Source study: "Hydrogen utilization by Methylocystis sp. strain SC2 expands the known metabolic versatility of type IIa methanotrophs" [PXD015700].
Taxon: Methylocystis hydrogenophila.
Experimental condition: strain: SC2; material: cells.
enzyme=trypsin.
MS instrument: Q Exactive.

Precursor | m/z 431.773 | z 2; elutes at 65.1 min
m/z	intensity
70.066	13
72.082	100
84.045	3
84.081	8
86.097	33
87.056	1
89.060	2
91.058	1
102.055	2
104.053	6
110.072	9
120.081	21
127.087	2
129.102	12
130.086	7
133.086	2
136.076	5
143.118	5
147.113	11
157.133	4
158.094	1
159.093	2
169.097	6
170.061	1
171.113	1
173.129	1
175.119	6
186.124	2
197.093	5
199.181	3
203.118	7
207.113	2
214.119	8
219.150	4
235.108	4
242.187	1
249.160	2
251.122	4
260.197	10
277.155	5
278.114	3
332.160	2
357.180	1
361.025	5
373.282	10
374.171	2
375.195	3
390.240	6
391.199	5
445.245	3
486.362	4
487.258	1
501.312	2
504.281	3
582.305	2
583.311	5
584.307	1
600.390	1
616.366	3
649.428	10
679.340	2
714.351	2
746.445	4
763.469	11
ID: VNYLLLK (confidence 0.99)
Modifications: none
Calculated monoisotopic mass: 861.5324 Da
Observed mass: 861.531 Da
Identified fragments:
70.066	13	?
72.082	100	immonium V
84.045	3	?
84.081	8	immonium K-NH3
86.097	33	immonium L/I
87.056	1	immonium N
89.060	2	?
91.058	1	?
102.055	2	?
104.053	6	?
110.072	9	?
120.081	21	?
127.087	2	?
129.102	12	y1-H2O
130.086	7	y1-NH3
133.086	2	?
136.076	5	immonium Y
143.118	5	?
147.113	11	y1
157.133	4	?
158.094	1	?
159.093	2	?
169.097	6	?
170.061	1	?
171.113	1	?
173.129	1	?
175.119	6	?
186.124	2	a2
197.093	5	b2-NH3
199.181	3	?
203.118	7	?
207.113	2	?
214.119	8	b2
219.150	4	?
235.108	4	?
242.187	1	y2-H2O
249.160	2	internal-YL-CO
251.122	4	?
260.197	10	y2
277.155	5	internal-YL
278.114	3	internal-NY
332.160	2	?
357.180	1	?
361.025	5	?
373.282	10	y3
374.171	2	?
375.195	3	?
390.240	6	internal-YLL
391.199	5	internal-NYL
445.245	3	?
486.362	4	y4
487.258	1	?
501.312	2	?
504.281	3	internal-NYLL
582.305	2	?
583.311	5	?
584.307	1	?
600.390	1	?
616.366	3	?
649.428	10	y5
679.340	2	?
714.351	2	?
746.445	4	y6-NH3
763.469	11	y6